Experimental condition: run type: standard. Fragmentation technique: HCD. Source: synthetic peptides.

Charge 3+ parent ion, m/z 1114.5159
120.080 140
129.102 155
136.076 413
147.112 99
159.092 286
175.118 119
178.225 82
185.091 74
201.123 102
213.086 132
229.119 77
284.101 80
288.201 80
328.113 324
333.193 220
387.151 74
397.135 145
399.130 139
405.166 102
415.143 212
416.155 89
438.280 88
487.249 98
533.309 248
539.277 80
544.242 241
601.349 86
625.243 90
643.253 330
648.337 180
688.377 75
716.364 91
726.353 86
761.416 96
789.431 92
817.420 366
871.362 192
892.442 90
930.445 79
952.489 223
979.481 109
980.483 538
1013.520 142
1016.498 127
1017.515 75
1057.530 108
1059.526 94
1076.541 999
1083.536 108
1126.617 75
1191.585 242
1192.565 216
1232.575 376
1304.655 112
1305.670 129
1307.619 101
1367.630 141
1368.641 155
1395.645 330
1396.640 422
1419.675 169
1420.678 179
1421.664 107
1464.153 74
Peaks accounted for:
147.112 → y1 +K
333.193 → y2 +W
533.309 → y4 +SI
648.337 → y5 +D
761.416 → y6 +L
979.481 → y8 +SM
1076.541 → y9 +P
1191.585 → y10 +D
1304.655 → y11 +L
1419.675 → y12 +D
416.155 → b3 +WND
1016.498 → b8
1232.575 → b10 +SE
1395.645 → b11 +Y
129.102 → y1-H2O
1059.526 → y9-NH3
284.101 → b2-NH3
399.130 → b3-NH3
1367.630 → a11
328.113 → PDD internal
415.143 → PDDS internal
438.280 → PRLA internal
544.242 → PSMLD internal
601.349 → PRLAY internal
643.253 → PDDSLD internal
688.377 → PRLAYS internal
136.076 → immonium Y
159.092 → immonium W
1368.641 → a11+i
1396.640 → b11+i
1420.678 → y12+i
Shortlist: {"WNDPRLAYSEYPDDSLDLDPSMLDSIWK": "99%"}
Modifications: none
Explained intensity: 61%
Order not fixed by the main ion series: W1-D3, P4-Y8, S9-E10, P12-L16, S21-M22, S25-I26